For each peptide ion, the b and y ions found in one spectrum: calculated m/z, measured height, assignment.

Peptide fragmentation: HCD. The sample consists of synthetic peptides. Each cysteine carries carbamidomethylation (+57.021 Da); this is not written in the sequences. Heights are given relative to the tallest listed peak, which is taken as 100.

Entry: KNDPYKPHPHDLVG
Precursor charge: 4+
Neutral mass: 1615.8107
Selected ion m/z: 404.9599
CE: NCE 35
|No.|mz|rel_int|annotation|
|:-:|:-:|:-:|:-:|
|1|175.108|13.0|y2|
|2|243.145|7.0|b2|
|3|358.172|68.0|b3|
|4|405.540|8.0|b10^3+|
|5|443.883|100.0|b11^3+|
|6|455.225|3.0|b4|
|7|481.577|5.0|b12^3+|
|8|490.751|16.0|b8^2+|
|9|539.277|3.0|b9^2+|
|10|607.807|10.0|b10^2+|
|11|618.288|13.0|b5|
|12|665.320|85.0|b11^2+|
|13|721.862|4.0|b12^2+|
|14|746.383|8.0|b6|
|15|980.495|7.0|b8|
//

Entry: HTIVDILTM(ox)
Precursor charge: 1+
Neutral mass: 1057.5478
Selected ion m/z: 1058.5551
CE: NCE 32
|No.|mz|rel_int|annotation|
|:-:|:-:|:-:|:-:|
|1|166.053|12.0|y1|
|2|239.114|81.0|b2|
|3|267.101|12.0|y2|
|4|352.198|35.0|b3|
|5|380.185|4.0|y3|
|6|451.266|35.0|b4|
|7|566.293|100.0|b5|
|8|679.377|66.0|b6|
|9|792.461|29.0|b7|
|10|893.509|7.0|b8|
//

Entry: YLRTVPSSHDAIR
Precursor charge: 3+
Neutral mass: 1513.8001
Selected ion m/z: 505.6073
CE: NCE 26
|No.|mz|rel_int|annotation|
|:-:|:-:|:-:|:-:|
|1|175.119|18.0|y1|
|2|288.203|5.0|y2|
|3|306.167|87.0|y5^2+|
|4|317.190|6.0|b5^2+|
|5|349.683|34.0|y6^2+|
|6|359.240|34.0|y3|
|7|365.716|17.0|b6^2+|
|8|409.232|6.0|b7^2+|
|9|441.725|66.0|y8^2+|
|10|452.748|3.0|b8^2+|
|11|474.267|100.0|y4|
|12|491.259|11.0|y9^2+|
|13|521.277|24.0|b9^2+|
|14|534.303|5.0|b4|
|15|578.791|35.0|b10^2+|
|16|611.326|49.0|y5|
|17|614.309|22.0|b11^2+|
|18|619.834|10.0|y11^2+|
|19|633.372|68.0|b5|
|20|670.852|11.0|b12^2+|
|21|676.376|6.0|y12^2+|
|22|698.358|24.0|y6|
|23|785.390|23.0|y7|
|24|817.457|22.0|b7|
|25|882.443|19.0|y8|
|26|904.489|50.0|b8|
//

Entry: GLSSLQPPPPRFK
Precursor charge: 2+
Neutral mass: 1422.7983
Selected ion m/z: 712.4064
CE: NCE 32
|No.|mz|rel_int|annotation|
|:-:|:-:|:-:|:-:|
|1|171.113|4.0|b2|
|2|258.145|3.0|b3|
|3|345.177|4.0|b4|
|4|371.224|3.0|y6^2+|
|5|419.750|7.0|y7^2+|
|6|458.261|4.0|b5|
|7|547.335|2.0|y4|
|8|586.320|2.0|b6|
|9|627.354|2.0|y11^2+|
|10|644.388|7.0|y5|
|11|683.372|1.0|b7|
|12|741.441|16.0|y6|
|13|838.493|100.0|y7|
|14|966.552|10.0|y8|
|15|1079.636|2.0|y9|
|16|1166.668|1.0|y10|
//

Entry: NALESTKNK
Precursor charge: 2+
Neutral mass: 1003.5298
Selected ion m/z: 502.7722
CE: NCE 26
|No.|mz|rel_int|annotation|
|:-:|:-:|:-:|:-:|
|1|147.113|13.0|y1|
|2|186.087|63.0|b2|
|3|261.156|14.0|y2|
|4|299.171|50.0|b3|
|5|410.232|45.0|y7^2+|
|6|428.214|12.0|b4|
|7|445.751|40.0|y8^2+|
|8|490.298|6.0|y4|
|9|577.330|47.0|y5|
|10|706.373|92.0|y6|
|11|819.457|100.0|y7|
|12|858.432|5.0|b8|
|13|890.494|4.0|y8|
//

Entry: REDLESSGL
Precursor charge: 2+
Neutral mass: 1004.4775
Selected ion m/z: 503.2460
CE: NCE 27
|No.|mz|rel_int|annotation|
|:-:|:-:|:-:|:-:|
|1|132.102|57.0|y1|
|2|189.123|100.0|y2|
|3|276.155|26.0|y3|
|4|286.151|2.0|b2|
|5|322.156|17.0|b5^2+|
|6|363.187|15.0|y4|
|7|365.672|6.0|b6^2+|
|8|401.178|12.0|b3|
|9|437.699|1.0|b8^2+|
|10|492.230|2.0|y5|
|11|514.262|29.0|b4|
|12|643.305|77.0|b5|
|13|730.337|49.0|b6|
|14|817.369|82.0|b7|
|15|874.390|96.0|b8|
//

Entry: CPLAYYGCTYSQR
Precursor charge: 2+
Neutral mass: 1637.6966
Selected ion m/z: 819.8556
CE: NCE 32
|No.|mz|rel_int|annotation|
|:-:|:-:|:-:|:-:|
|1|175.119|8.0|y1|
|2|258.091|15.0|b2|
|3|303.178|3.0|y2|
|4|371.175|100.0|b3|
|5|390.210|5.0|y3|
|6|442.212|39.0|b4|
|7|553.273|5.0|y4|
|8|605.275|9.0|b5|
|9|654.321|7.0|y5|
|10|739.840|5.0|y12^2+|
|11|768.339|2.0|b6|
|12|814.351|10.0|y6|
|13|871.373|64.0|y7|
|14|1034.436|85.0|y8|
|15|1197.499|95.0|y9|
|16|1268.536|73.0|y10|
|17|1381.620|24.0|y11|
|18|1478.673|3.0|y12|
//

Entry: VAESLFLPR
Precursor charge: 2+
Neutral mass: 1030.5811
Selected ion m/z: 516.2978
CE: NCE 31
|No.|mz|rel_int|annotation|
|:-:|:-:|:-:|:-:|
|1|171.113|80.0|b2|
|2|175.119|10.0|y1|
|3|266.666|1.0|y4^2+|
|4|272.172|45.0|y2|
|5|300.155|16.0|b3|
|6|323.208|4.0|y5^2+|
|7|385.256|36.0|y3|
|8|387.187|8.0|b4|
|9|500.271|4.0|b5|
|10|532.324|100.0|y4|
|11|645.408|37.0|y5|
|12|647.340|2.0|b6|
|13|732.440|85.0|y6|
|14|861.483|100.0|y7|
|15|932.520|50.0|y8|
//

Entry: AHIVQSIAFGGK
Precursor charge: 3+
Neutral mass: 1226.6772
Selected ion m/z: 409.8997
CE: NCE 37
|No.|mz|rel_int|annotation|
|:-:|:-:|:-:|:-:|
|1|147.113|22.0|y1|
|2|204.134|33.0|y2|
|3|209.103|100.0|b2|
|4|261.156|78.0|y3|
|5|275.161|1.0|b5^2+|
|6|322.187|91.0|b3|
|7|408.224|37.0|y4|
|8|421.256|27.0|b4|
|9|479.261|41.0|y5|
|10|549.314|7.0|b5|
|11|592.345|3.0|y6|
|12|636.346|6.0|b6|
|13|679.377|2.0|y7|
//